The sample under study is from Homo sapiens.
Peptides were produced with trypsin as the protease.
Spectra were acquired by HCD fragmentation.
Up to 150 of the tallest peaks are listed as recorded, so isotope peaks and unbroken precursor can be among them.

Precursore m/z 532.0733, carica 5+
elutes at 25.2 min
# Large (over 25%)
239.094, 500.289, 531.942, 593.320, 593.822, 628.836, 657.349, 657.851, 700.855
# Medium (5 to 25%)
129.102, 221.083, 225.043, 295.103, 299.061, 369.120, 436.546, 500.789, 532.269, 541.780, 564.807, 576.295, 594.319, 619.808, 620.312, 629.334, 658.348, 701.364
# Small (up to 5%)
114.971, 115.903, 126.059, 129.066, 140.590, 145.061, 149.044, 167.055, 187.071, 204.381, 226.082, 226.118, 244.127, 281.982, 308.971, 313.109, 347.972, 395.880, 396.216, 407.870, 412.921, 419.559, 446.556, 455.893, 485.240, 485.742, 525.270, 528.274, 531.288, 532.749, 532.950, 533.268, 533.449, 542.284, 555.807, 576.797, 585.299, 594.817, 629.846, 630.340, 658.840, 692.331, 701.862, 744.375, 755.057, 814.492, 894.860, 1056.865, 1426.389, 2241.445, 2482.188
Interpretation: KDPSKNQGGGLSSSGAGEGQGPKKQTR
Assignment confidence: 90%
Mods: none; Share of listed intensity explained: 65%; Bond coverage: 12 of 26; Source protein: Bifunctional glutamate/proline--tRNA ligase (EPRS1, P07814); Protein positions: 987-1013; Protein's organism: Homo sapiens; Precursor neutral mass: 2655.330 Da; Order not fixed by the main ion series: K1-D2, P3-Q7, G19-Q20, G21-T26
Ion assignments: y11++ at 593.320, y11++ 13C at 593.822, y13++ at 657.349, y12++ at 628.836, y13++ 13C at 657.851, y9++ at 500.289, b15++ at 700.855, y12++ 13C at 629.334, y9++ 13C at 500.789, b11++ at 541.780, y13++ 13C2 at 658.348, y20+++ at 620.312, y11++ 13C2 at 594.319, b13-H2O++ at 619.808, b12-H2O++ at 576.295, y10++ at 564.807, b10++ at 485.240, b11++ 13C at 542.284, b12-H2O++ 13C at 576.797, b2 at 244.127, b2-H2O at 226.118, y7 at 814.492, b12++ at 585.299, y11+++ at 395.880, b10++ 13C at 485.742, b15-NH3++ at 692.331, y10-H2O++ at 555.807, y15++ at 744.375, GA internal at 129.066, b26 at 2482.188, GE internal at 187.071, y11++ 13C3 at 594.817, y11+++ 13C at 396.216, y12+++ at 419.559, SG internal at 145.061